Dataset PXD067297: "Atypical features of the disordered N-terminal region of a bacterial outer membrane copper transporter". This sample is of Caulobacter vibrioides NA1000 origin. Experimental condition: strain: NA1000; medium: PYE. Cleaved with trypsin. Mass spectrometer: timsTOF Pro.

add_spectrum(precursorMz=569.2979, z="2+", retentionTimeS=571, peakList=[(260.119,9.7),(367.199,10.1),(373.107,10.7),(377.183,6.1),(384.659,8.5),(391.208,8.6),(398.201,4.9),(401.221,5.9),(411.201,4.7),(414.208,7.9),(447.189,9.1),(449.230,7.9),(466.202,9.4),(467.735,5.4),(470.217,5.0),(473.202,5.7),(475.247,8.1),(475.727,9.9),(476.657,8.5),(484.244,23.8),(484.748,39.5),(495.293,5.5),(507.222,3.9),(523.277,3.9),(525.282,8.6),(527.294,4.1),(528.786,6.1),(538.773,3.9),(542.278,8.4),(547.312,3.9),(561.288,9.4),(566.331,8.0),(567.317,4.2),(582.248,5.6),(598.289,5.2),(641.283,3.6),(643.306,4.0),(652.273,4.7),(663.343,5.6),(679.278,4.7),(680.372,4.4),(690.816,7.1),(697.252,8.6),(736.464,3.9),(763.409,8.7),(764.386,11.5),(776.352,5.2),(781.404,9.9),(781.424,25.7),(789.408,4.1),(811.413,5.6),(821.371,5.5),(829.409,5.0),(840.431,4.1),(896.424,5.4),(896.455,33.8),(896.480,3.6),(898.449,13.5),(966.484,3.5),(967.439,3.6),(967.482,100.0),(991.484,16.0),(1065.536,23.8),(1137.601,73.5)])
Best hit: AVADTNAKGYK
Estimated probability: 99%
Runners-up: none in contention
Chemical formula: C49H80N14O17
Monoisotopic mass: 1136.5826 Da
Share of listed intensity explained: 41%
Bond coverage: 8 of 10
Protein match: Conserved hypothetical membrane protein (CCNA_01724, A0A0H3C8N5)
Taxon: Caulobacter vibrioides
Observed mass: 1136.581 Da
Assignments: y3 (367.199) | y7 2+ (391.208) | y9-H2O 2+ (475.247) | y9-NH3 2+ (475.727) | y9 2+ (484.244) | y4 (495.293) | y5 (566.331) | b7 (643.306) | y6-NH3 (663.343) | y6 (680.372) | y7-H2O (763.409) | y7-NH3 (764.386) | y7 (781.424) | y8 (896.455) | y9 (967.482) | b10 (991.484)